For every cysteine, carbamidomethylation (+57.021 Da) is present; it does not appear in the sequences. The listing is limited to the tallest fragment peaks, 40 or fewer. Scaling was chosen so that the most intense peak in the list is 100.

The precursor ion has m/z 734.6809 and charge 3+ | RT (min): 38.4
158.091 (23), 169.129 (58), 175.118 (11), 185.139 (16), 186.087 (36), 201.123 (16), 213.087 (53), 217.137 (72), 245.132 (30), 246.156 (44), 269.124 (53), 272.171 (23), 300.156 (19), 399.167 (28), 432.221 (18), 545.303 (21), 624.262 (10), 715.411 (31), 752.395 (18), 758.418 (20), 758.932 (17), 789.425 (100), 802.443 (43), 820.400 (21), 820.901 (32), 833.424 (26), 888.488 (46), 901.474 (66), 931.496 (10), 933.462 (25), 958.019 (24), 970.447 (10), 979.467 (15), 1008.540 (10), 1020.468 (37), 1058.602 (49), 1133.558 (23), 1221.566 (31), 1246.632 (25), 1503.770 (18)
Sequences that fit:
- IMEIDEHIGCAMSGLIADAR (prob. 0.90)
PTMs: only the fixed ones | Chemical formula: C91H152N26O31S3 | Calculated mass: 2201.0279 Da | Share of listed intensity explained: 30% | Backbone bonds with an ion: 8 of 19 | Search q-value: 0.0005 | Measured neutral mass: 2201.021 Da | Residues whose order the peaks leave open: I1-M2, E3-I8, G9-M12, G14-L15, A17-D18
Identified fragments: 158.091 is y1-NH3+; 175.118 is y1+; 217.137 is a2+; 245.132 is b2+; 246.156 is y2+; 300.156 is int(IAD); 432.221 is y4+; 545.303 is y5+; 715.411 is y7+; 802.443 is y8+; 970.447 is y18-H2O++; 979.467 is y18++; 1221.566 is y12+

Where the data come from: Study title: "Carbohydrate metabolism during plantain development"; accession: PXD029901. The sample was taken from Musa AAB Group. Experimental condition: material: fruit pulp; extract: phenol extraction, ammonium acetate precipitation, tryptic digest. Proteolysis was carried out with trypsin. Measured on Q Exactive.